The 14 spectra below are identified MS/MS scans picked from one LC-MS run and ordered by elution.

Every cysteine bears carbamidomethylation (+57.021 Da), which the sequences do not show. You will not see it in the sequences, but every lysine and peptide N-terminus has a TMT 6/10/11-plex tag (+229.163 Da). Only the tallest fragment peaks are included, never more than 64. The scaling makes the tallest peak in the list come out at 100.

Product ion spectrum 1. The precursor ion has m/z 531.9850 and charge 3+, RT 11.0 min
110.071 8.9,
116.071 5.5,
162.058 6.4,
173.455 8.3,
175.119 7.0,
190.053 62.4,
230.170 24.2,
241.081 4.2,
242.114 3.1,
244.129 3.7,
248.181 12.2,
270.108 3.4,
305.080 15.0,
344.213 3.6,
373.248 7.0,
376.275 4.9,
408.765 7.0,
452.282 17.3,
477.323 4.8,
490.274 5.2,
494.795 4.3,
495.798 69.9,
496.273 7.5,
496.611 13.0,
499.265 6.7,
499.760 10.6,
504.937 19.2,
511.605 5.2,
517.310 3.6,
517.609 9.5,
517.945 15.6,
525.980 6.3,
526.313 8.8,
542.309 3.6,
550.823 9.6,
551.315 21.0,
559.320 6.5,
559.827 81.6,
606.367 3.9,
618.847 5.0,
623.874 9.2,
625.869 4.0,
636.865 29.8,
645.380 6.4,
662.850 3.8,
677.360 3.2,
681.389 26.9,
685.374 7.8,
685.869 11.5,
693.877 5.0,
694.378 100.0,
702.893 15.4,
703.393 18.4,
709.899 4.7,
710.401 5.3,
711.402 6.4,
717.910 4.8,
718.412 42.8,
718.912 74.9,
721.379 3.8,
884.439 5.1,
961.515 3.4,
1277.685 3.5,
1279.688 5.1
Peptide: NSAKEETK
Confidence: fairly high, 90%
Monoisotopic mass: 1592.9342 Da | Source protein: Heat shock 70 kDa protein 14 (HSPA14, Q0VDF9) | Residues: 450-457 | Stretches of unproven order: S2-E5
What each peak is:
ion	m/z
intact tag	230.170
b1	344.213
y1	376.275
y2	477.323
b5^2	494.795
prec-H2O^3	525.980
prec-NH3^3	526.313
b6^2	559.320
y3	606.367
y7^2	625.869

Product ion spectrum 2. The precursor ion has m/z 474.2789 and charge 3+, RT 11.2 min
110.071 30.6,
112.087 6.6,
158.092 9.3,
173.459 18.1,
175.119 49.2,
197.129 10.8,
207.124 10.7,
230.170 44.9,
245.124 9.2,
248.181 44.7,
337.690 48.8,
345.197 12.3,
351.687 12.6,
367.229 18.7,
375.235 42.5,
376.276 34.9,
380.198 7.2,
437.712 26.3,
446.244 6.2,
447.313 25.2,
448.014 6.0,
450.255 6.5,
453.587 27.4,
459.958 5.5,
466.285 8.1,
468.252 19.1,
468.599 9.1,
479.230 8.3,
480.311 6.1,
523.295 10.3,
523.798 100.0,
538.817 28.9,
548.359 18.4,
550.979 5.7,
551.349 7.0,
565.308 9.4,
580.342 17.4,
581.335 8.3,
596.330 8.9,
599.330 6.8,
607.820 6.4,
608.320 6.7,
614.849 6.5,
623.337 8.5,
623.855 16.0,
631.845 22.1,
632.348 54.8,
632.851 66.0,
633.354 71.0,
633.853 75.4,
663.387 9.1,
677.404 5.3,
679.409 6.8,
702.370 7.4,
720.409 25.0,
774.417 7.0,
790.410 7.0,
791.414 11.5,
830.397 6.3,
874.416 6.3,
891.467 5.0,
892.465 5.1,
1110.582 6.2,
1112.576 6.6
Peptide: DTQKDISR
Confidence: high, 98%
Monoisotopic mass: 1419.8087 Da | Source protein: Fibrous sheath-interacting protein 2 (FSIP2, Q5CZC0) | Residues: 4492-4499 | Stretches of unproven order: Q3-K4
What each peak is:
ion	m/z
immonium R-NH3	112.087
y1-NH3	158.092
y1	175.119
intact tag	230.170
y2-NH3	245.124
b1	345.197
y3	375.235
b2	446.244
b4^2	466.285
prec-NH3^3	468.599
b5^2	523.798
y7^2	538.817
b6^2	580.342
b7-H2O^2	614.849
b7^2	623.855

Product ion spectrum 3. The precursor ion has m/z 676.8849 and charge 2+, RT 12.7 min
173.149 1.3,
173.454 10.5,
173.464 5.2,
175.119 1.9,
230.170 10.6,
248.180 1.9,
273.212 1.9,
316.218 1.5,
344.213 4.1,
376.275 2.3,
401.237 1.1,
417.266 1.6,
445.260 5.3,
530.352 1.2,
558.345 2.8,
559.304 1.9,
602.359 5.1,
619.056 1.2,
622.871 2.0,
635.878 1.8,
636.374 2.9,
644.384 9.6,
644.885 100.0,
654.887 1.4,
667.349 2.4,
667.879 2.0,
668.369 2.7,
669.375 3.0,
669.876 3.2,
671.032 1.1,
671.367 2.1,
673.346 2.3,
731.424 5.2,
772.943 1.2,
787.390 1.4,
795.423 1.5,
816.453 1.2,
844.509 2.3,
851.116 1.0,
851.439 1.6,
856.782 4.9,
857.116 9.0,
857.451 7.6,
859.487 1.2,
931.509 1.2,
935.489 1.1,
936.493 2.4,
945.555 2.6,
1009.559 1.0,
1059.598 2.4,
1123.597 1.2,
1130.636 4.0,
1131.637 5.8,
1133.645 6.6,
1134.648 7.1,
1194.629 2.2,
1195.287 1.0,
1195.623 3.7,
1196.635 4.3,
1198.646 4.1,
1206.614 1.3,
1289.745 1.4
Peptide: NTISGM(ox)QK
Confidence: fairly high, 90%
Monoisotopic mass: 1351.7535 Da | Source protein: RIB43A-like with coiled-coils protein 2 (RIBC2, Q9H4K1) | Residues: 138-145 | Stretches of unproven order: S4-Q7
What each peak is:
ion	m/z
intact tag	230.170
a1	316.218
b1	344.213
y1	376.275
a2	417.266
b2	445.260
a3	530.352
b3	558.345
prec-CH4SO^2	644.885
prec-H2O^2	667.879
prec-NH3^2	668.369
y5-CH4SO	731.424
y5	795.423
y6-CH4SO	844.509
y7-CH4SO	945.555
y7	1009.559

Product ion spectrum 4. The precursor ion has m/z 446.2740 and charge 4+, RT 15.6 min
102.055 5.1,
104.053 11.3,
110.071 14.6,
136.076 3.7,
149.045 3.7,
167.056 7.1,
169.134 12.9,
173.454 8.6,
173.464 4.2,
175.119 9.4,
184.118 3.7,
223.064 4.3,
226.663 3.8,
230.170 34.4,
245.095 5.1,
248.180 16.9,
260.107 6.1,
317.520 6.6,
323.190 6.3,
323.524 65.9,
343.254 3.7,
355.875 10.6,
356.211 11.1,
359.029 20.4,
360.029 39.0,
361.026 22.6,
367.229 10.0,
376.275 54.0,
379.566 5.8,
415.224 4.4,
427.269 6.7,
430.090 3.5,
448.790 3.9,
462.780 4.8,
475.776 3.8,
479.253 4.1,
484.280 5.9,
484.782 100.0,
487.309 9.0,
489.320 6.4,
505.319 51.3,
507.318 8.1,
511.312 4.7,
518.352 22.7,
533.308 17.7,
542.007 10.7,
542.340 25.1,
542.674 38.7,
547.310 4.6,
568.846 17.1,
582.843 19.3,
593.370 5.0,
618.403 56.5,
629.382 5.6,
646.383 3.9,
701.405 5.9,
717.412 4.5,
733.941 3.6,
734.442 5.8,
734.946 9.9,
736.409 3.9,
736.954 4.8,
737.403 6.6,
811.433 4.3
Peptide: HEKDPVLEK
Confidence: high, 99%
Monoisotopic mass: 1781.0656 Da | Source protein: Envoplakin (EVPL, Q92817) | Residues: 1320-1328 | Stretches of unproven order: E2-K3
What each peak is:
ion	m/z
immonium E	102.055
immonium H	110.071
b1^2	184.118
intact tag	230.170
b4^3	323.524
b5^3	355.875
b5^3 M+1	356.211
b1	367.229
y1	376.275
b3^2	427.269
b4-H2O^2	475.776
b4^2	484.782
y2-H2O	487.309
y2	505.319
b5^2	533.308
b6^2	582.843
y3	618.403

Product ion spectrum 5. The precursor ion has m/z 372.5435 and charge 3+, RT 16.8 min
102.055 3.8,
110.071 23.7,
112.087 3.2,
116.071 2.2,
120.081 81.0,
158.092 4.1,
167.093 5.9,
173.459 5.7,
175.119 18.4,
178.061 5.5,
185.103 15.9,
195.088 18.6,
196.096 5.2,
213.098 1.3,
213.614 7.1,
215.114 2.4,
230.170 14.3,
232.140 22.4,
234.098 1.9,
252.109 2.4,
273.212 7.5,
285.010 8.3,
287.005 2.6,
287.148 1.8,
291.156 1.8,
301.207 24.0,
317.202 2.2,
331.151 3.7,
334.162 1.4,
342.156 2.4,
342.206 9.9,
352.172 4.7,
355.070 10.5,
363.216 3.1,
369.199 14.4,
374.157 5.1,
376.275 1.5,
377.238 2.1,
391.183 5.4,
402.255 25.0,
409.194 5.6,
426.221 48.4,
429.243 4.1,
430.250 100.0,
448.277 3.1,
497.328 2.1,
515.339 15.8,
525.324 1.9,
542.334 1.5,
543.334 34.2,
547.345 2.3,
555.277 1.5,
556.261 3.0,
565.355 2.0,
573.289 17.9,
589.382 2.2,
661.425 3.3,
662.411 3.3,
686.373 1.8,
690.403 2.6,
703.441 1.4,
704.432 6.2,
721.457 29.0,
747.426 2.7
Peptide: AELFGHGR
Confidence: high, 99%
Monoisotopic mass: 1114.6086 Da | Source protein: Centrosome-associated protein ALMS1 (ALMS1, Q8TCU4) | Residues: 2545-2552 | Stretches of unproven order: none
What each peak is:
ion	m/z
immonium E	102.055
immonium H	110.071
immonium R-NH3	112.087
immonium F	120.081
y1-NH3	158.092
GH-CO internal	167.093
y1	175.119
y3^2	185.103
GH internal	195.088
y4^2	213.614
y2-NH3	215.114
intact tag	230.170
y2	232.140
GHG internal	252.109
a1	273.212
y5^2	287.148
b1	301.207
FGH internal	342.156
y3-NH3	352.172
y3	369.199
a2	402.255
y4-NH3	409.194
y4	426.221
b2	430.250
a3	515.339
b3-H2O	525.324
b3	543.334
y5-NH3	556.261
y5	573.289
a4	662.411
y6	686.373
b4	690.403
b5	747.426

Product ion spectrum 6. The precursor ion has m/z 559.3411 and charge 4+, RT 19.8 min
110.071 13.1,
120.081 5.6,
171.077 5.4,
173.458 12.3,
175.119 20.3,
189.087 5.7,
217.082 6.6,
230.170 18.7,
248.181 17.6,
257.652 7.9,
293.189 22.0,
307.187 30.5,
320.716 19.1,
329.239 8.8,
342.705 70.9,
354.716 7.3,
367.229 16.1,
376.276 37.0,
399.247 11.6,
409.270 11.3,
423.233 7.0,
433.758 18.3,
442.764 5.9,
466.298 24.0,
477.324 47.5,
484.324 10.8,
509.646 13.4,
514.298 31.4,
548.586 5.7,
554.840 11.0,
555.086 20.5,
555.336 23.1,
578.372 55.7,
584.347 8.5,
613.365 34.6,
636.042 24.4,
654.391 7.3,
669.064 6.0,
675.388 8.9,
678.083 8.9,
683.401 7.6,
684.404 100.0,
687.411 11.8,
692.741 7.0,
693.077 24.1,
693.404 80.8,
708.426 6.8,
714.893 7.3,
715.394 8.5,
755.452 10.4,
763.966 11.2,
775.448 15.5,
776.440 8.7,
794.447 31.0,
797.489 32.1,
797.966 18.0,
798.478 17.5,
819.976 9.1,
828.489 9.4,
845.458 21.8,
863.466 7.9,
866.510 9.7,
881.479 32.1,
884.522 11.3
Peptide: VHLETAEKLDRPLVR
Confidence: high, 99%
Monoisotopic mass: 2233.3312 Da | Source protein: Tektin-like protein 1 (TEKTL1, Q8IYK2) | Residues: 385-399 | Stretches of unproven order: T5-E7, K8-L9, P12-L13
What each peak is:
ion	m/z
immonium H	110.071
y1	175.119
intact tag	230.170
y5^2	320.716
b1	329.239
b4^2	354.716
y8^3	409.270
b2	466.298
y4	484.324
y11^3	509.646
prec-H2O^4	554.840
prec-NH3^4	555.086
prec-NH3^4 M+1	555.336
b11^3	584.347
y14^3	636.042
b13^3	654.391
b14^3	687.411
b4	708.426
y6	755.452
y11^2	763.966
b10^2	797.966
y12-NH3^2	819.976
y12^2	828.489

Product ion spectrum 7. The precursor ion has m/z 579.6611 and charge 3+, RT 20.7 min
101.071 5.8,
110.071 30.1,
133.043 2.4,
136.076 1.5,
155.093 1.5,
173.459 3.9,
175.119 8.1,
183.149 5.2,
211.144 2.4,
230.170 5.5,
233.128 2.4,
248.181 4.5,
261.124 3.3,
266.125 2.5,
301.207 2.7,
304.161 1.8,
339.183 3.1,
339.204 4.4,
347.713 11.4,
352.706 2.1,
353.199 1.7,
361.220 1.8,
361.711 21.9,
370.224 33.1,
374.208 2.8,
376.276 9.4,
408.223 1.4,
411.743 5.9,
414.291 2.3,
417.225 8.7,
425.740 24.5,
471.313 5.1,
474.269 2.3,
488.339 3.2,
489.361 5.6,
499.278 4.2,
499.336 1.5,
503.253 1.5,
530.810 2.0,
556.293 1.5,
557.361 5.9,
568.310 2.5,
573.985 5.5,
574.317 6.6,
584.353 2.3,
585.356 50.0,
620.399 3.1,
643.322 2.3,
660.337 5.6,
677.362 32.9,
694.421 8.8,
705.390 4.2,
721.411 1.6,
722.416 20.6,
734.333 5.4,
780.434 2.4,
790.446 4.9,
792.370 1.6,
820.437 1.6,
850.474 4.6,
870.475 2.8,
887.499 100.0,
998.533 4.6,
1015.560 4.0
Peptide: ALGNHQPLPYIER
Confidence: high, 99%
Monoisotopic mass: 1735.9572 Da | Source protein: Uncharacterized protein C10orf120 (C10orf120, Q5SQS8) | Residues: 176-188 | Stretches of unproven order: P9-I11
What each peak is:
ion	m/z
immonium Q	101.071
immonium H	110.071
immonium Y	136.076
y1	175.119
PL-CO internal	183.149
PL internal	211.144
intact tag	230.170
PY-CO internal	233.128
PY internal	261.124
HQ internal	266.125
b1	301.207
y2	304.161
y5^2	339.183
QPL internal	339.204
b5-H2O^2	352.706
b5-NH3^2	353.199
b5^2	361.711
LPY internal	374.208
b2	414.291
b6-NH3^2	417.225
b6^2	425.740
b3	471.313
b7^2	474.269
y8-H2O^2	499.278
PYIE internal	503.253
b8^2	530.810
a4	557.361
prec-NH3^3	573.985
prec-NH3^3 M+1	574.317
b4	585.356
y5-NH3	660.337
y5	677.362
a5	694.421
b5-NH3	705.390
b5	722.416
y6	790.446
b6	850.474
y7-NH3	870.475
y7	887.499
y8-NH3	998.533
y8	1015.560

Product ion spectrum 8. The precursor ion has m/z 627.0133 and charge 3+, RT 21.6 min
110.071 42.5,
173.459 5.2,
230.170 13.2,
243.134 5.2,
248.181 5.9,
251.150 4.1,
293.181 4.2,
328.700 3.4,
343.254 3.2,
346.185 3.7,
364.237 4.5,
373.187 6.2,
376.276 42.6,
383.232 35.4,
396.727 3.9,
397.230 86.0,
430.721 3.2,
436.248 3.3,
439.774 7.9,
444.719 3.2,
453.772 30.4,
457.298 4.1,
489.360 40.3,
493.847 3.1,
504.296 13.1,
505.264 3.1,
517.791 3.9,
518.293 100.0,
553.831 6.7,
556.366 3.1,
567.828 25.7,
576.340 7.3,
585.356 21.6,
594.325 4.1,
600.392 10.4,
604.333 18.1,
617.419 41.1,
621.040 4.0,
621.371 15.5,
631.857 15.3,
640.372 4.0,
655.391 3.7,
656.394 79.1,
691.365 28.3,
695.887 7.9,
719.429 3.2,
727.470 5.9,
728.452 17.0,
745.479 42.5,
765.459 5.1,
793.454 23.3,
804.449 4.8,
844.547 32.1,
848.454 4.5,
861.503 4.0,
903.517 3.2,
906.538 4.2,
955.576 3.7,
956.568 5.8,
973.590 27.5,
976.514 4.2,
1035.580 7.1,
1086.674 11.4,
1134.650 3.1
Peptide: M(ox)QVPFQVLPGQHPR
Confidence: fairly high, 90%
Monoisotopic mass: 1878.0137 Da | Source protein: Dynein axonemal heavy chain 1 (DNAH1, Q9P2D7) | Residues: 175-188 | Stretches of unproven order: M1-Q2, P4-F5, P9-R14
What each peak is:
ion	m/z
immonium H	110.071
intact tag	230.170
y6^2	346.185
b2	505.264
a3	576.340
b3	604.333
y6	691.365
y7	804.449
b5	848.454
y8	903.517
b6	976.514
Likely also present: LNQAHLEVQQLK, charge 3, m/z 627.04; its peaks: y1 376.276, b2 457.298, y2 489.360, b3 585.356, y3 617.419, b4 656.394, y4 745.479, b5 793.454, y5 844.547, b6 906.538, y6 973.590, b7 1035.580, y7 1086.674, b8 1134.650

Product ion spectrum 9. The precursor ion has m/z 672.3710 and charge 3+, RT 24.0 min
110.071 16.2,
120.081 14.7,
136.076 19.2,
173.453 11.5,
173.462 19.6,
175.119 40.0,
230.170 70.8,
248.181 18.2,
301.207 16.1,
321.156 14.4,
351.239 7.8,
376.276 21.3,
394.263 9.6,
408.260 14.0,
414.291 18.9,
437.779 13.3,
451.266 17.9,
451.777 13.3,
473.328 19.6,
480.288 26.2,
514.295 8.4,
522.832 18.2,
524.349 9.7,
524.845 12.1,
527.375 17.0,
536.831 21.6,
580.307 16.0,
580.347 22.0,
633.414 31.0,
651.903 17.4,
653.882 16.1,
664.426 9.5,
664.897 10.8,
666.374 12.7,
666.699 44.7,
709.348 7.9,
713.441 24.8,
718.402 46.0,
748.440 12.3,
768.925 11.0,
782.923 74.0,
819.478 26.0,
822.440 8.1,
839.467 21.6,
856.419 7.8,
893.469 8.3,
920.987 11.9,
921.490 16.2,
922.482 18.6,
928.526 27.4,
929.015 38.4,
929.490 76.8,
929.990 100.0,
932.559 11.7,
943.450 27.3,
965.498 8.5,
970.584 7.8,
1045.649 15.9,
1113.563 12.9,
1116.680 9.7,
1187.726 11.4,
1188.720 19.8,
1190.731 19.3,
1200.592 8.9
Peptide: KNNSGLSFEELYR
Confidence: high, 99%
Monoisotopic mass: 2014.0889 Da | Source protein: Cullin-3 (CUL3, Q13618) | Residues: 47-59 | Stretches of unproven order: K1-N2
What each peak is:
ion	m/z
immonium F	120.081
immonium Y	136.076
y1	175.119
intact tag	230.170
y2-NH3	321.156
b2^2	351.239
b3^2	408.260
y3	451.266
b4^2	451.777
b5^2	480.288
b6^2	536.831
y4	580.307
b7^2	580.347
b8^2	653.882
prec-H2O^3	666.374
prec-NH3^3	666.699
y5	709.348
b9^2	718.402
b10^2	782.923
b11^2	839.467
y6	856.419
b12^2	920.987
b12^2 M+1	921.490
y7	943.450
y9	1113.563
y10	1200.592

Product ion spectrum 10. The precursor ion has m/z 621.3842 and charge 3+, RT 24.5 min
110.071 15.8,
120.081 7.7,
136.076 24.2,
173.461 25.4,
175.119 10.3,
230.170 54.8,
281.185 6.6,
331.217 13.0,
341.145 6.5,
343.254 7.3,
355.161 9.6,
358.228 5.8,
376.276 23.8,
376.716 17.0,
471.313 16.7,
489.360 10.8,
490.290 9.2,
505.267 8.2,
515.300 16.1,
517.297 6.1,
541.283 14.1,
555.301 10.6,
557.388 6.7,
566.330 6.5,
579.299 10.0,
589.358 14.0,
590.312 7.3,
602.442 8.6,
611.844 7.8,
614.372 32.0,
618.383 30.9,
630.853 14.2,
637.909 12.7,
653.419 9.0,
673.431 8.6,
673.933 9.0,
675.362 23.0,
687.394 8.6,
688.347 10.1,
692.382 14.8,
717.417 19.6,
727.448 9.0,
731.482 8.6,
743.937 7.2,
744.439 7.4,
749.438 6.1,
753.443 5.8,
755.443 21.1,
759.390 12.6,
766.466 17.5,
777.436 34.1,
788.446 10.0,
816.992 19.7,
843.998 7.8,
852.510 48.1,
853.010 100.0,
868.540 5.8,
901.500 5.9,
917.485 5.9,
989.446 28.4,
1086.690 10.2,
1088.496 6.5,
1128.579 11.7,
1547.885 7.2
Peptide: TWAGKEELLK
Confidence: high, 99%
Monoisotopic mass: 1861.1282 Da | Source protein: Proteasome adapter and scaffold protein ECM29 (ECPAS, Q5VYK3) | Residues: 1581-1590 | Stretches of unproven order: G4-E6
What each peak is:
ion	m/z
intact tag	230.170
b1	331.217
y1	376.276
y2	489.360
b2	517.297
b6^2	566.330
y3	602.442
b7^2	630.853
y7^2	637.909
y8^2	673.431
y8^2 M+1	673.933
b8^2	687.394
y4	731.482
b9^2	743.937
b9^2 M+1	744.439
y9^2	766.466

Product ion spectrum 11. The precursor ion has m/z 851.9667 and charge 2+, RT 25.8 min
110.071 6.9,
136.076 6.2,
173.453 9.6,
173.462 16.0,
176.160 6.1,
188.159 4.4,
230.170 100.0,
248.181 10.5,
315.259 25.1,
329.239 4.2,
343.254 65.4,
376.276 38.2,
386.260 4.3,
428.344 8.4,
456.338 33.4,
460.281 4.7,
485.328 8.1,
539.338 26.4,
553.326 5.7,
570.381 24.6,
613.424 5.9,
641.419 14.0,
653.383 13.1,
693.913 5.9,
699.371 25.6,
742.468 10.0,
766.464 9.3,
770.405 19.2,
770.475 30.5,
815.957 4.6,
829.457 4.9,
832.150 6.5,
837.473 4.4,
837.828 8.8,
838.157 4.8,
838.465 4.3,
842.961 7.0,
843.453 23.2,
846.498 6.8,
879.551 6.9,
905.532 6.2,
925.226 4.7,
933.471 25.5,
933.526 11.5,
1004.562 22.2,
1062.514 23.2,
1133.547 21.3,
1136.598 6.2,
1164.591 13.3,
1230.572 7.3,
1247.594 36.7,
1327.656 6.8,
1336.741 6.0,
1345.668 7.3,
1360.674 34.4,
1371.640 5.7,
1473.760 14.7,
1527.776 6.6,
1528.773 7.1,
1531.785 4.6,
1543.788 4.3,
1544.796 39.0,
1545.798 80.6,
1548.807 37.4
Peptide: LINAEYACYK
Confidence: high, 99%
Monoisotopic mass: 1701.9166 Da | Source protein: Rap1 GTPase-activating protein 1 (RAP1GAP, P47736) | Residues: 369-378 | Stretches of unproven order: none
What each peak is:
ion	m/z
immonium Y	136.076
intact tag	230.170
a1	315.259
b1	343.254
y1	376.276
a2	428.344
b2	456.338
y2	539.338
b3	570.381
a4	613.424
b4	641.419
y3	699.371
y4	770.405
prec-H2O^2	842.961
prec-NH3^2	843.453
a6	905.532
y5	933.471
b6	933.526
b7	1004.562
y6	1062.514
y7	1133.547
a8	1136.598
b8	1164.591
y8-NH3	1230.572
y8	1247.594
b9	1327.656
y9	1360.674

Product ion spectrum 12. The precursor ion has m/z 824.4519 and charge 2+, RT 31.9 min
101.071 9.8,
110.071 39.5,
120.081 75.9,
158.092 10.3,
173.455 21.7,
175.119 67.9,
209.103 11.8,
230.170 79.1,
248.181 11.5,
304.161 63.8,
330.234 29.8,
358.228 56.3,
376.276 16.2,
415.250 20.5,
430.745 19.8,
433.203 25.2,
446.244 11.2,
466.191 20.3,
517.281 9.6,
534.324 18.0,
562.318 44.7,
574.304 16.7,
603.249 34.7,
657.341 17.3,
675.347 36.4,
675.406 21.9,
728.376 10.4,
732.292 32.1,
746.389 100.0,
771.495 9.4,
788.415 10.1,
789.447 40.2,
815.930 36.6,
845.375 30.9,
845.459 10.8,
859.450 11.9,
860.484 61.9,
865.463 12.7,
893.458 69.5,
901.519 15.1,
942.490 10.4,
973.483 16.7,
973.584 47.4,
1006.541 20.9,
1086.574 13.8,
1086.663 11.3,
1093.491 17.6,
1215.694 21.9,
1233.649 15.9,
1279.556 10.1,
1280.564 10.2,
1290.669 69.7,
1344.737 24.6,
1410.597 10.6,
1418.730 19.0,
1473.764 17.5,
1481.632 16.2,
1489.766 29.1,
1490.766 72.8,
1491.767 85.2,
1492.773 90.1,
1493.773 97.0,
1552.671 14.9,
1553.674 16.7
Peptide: QGFINAIIEEER
Confidence: high, 99%
Monoisotopic mass: 1646.8831 Da | Source protein: Meiosis-specific nuclear structural protein 1 (MNS1, Q8NEH6) | Residues: 437-448 | Stretches of unproven order: I7-E9
What each peak is:
ion	m/z
immonium Q	101.071
immonium F	120.081
y1-NH3	158.092
y1	175.119
intact tag	230.170
y2	304.161
a1	330.234
b1	358.228
b2	415.250
y3	433.203
a3	534.324
b3	562.318
b4	675.406
y6	788.415
b5	789.447
prec-NH3^2	815.930
y7	859.450
b6	860.484
y9	1086.574
b9	1215.694
y10	1233.649
y11	1290.669
b10	1344.737
b11	1473.764

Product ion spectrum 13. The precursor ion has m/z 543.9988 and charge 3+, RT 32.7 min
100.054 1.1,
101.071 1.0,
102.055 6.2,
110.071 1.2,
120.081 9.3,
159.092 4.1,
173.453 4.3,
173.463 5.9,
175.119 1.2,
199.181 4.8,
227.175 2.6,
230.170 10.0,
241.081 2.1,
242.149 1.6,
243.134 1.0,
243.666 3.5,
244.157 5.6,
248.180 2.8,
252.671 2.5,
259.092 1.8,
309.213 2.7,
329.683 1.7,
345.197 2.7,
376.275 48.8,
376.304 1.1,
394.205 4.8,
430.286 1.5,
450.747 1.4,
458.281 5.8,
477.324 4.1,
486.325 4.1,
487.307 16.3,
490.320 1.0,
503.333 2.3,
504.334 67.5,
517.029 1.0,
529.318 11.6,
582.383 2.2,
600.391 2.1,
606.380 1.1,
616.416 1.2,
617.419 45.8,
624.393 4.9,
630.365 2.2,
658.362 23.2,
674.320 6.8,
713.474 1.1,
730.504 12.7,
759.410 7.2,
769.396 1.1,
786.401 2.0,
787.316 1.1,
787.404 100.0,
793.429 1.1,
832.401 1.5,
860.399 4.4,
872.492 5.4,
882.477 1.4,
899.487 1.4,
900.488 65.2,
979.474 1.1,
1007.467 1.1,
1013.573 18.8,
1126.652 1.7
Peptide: DIAEELLLQK
Confidence: high, 99%
Monoisotopic mass: 1628.9755 Da | Source protein: Regulator of G-protein signaling 22 (RGS22, Q8NE09) | Residues: 988-997 | Stretches of unproven order: none
What each peak is:
ion	m/z
immonium Q	101.071
immonium E	102.055
LL-CO internal	199.181
LL internal	227.175
intact tag	230.170
EE-H2O internal	241.081
LQ internal	242.149
EL internal	243.134
y2-NH3^2	244.157
y2^2	252.671
EE internal	259.092
y3^2	309.213
b1	345.197
y1	376.275
a2	430.286
b2	458.281
y2-H2O	486.325
y2-NH3	487.307
y2	504.334
b3	529.318
y3-NH3	600.391
y3	617.419
a4	630.365
b4	658.362
y4-NH3	713.474
y4	730.504
a5	759.410
b5-H2O	769.396
b5	787.404
a6	872.492
b6-H2O	882.477
b6	900.488
b7	1013.573
b8	1126.652

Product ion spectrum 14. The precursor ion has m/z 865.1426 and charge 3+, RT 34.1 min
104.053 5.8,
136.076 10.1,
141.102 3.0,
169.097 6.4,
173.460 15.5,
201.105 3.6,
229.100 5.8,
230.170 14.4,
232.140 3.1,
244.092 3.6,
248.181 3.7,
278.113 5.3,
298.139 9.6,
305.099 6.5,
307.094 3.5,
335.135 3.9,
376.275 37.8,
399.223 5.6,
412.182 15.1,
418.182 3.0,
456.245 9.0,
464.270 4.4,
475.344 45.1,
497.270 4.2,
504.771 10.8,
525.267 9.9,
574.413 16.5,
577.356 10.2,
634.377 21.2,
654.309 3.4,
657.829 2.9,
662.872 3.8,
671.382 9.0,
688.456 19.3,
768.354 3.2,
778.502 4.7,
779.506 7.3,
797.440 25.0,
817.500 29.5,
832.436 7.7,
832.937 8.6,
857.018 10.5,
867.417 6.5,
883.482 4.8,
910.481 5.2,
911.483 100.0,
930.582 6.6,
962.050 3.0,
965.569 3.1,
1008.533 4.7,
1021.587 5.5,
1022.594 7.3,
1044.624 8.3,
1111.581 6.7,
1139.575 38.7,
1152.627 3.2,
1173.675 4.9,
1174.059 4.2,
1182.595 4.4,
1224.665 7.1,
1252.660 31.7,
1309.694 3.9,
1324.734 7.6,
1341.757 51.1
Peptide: SFLGYNPMIPAENIENVVK
Confidence: high, 99%
Monoisotopic mass: 2592.4027 Da | Source protein: Dynein axonemal heavy chain 10 (DNAH10, Q8IVF4) | Residues: 2973-2991 | Stretches of unproven order: S1-F2, P10-A11
What each peak is:
ion	m/z
immonium M	104.053
immonium Y	136.076
PA-CO internal	141.102
PA internal	169.097
PM-CO internal	201.105
PM internal	229.100
intact tag	230.170
EN internal	244.092
YN internal	278.113
PAE internal	298.139
GYN internal	335.135
y1	376.275
PAEN internal	412.182
IENV internal	456.245
b2	464.270
y2	475.344
PAENI internal	525.267
y3	574.413
b3	577.356
b4	634.377
PAENIE internal	654.309
y10-NH3^2	662.872
y10^2	671.382
y4	688.456
b5	797.440
y5	817.500
a6	883.482
b6	911.483
y6	930.582
b7	1008.533
y7	1044.624
a8	1111.581
b8	1139.575
y8	1173.675
a9	1224.665
b9	1252.660
y10-NH3	1324.734
y10	1341.757

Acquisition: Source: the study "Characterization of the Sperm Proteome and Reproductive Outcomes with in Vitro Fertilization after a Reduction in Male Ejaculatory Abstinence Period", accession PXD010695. Material from Homo sapiens was analysed. Recorded for this sample: material: sperm from semen; clinical group: normal. Protease used: trypsin. The instrument was Orbitrap Fusion, and the fragmentation method was HCD.